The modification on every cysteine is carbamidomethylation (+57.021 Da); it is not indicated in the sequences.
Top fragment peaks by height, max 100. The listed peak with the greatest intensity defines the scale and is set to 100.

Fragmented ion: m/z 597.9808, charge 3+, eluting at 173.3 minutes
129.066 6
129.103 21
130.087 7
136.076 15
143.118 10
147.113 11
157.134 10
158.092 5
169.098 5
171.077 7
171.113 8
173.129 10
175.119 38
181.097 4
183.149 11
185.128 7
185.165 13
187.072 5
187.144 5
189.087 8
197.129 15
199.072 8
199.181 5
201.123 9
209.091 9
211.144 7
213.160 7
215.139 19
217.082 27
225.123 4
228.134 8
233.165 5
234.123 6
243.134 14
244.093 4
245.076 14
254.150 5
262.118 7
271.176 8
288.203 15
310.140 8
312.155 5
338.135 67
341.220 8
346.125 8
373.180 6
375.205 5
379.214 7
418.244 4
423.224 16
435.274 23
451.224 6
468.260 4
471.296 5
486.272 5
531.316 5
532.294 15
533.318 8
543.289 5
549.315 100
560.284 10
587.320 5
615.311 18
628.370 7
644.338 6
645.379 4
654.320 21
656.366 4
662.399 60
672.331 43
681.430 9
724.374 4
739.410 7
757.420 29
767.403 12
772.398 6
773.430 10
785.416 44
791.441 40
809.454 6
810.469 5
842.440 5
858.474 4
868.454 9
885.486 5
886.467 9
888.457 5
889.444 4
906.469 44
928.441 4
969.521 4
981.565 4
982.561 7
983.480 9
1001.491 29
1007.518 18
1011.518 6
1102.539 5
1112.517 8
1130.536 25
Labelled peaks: 175.12 y1 | 288.20 y2 | 435.27 y3 | 549.32 y4 | 662.40 y5 | 791.44 y6 | 906.47 y7 | 1007.52 y8 | 217.08 b2 | 373.18 b3 | 486.27 b4 | 615.31 b5 | 672.33 b6 | 785.42 b7 | 886.47 b8 | 1001.49 b9 | 1130.54 b10 | 158.09 y1-NH3 | 271.18 y2-NH3 | 418.24 y3-NH3 | 532.29 y4-NH3 | 645.38 y5-NH3 | 773.43 y6-H2O | 888.46 y7-H2O | 889.44 y7-NH3 | 199.07 b2-H2O | 468.26 b4-H2O | 654.32 b6-H2O | 767.40 b7-H2O | 868.45 b8-H2O | 983.48 b9-H2O | 1112.52 b10-H2O | 189.09 a2 | 644.34 a6 | 757.42 a7 | 858.47 a8 | 1102.54 a10 | 143.12 internal GL-CO | 171.11 internal GL | 187.07 internal EG | 187.14 internal LT-CO | 197.13 internal LT-H2O | 215.14 internal LT | 225.12 internal LE-H2O | 228.13 internal IN | 234.12 internal NF-CO | 243.13 internal LE | 245.08 internal DE | 262.12 internal NF | 346.13 internal TDE | 375.21 internal INF
First choice: ESRLEGLTDEINFLR (confident, 99%)
Modified residues: none | Bonds covered: 13 of 14 | Protein: Keratin, type II cytoskeletal 8 (KRT8, P05787) | Residues: 211-225

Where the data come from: The material is from Homo sapiens. Recorded for this sample: material: cell line; strain: OVCAR5. The peptide ions were fragmented by HCD.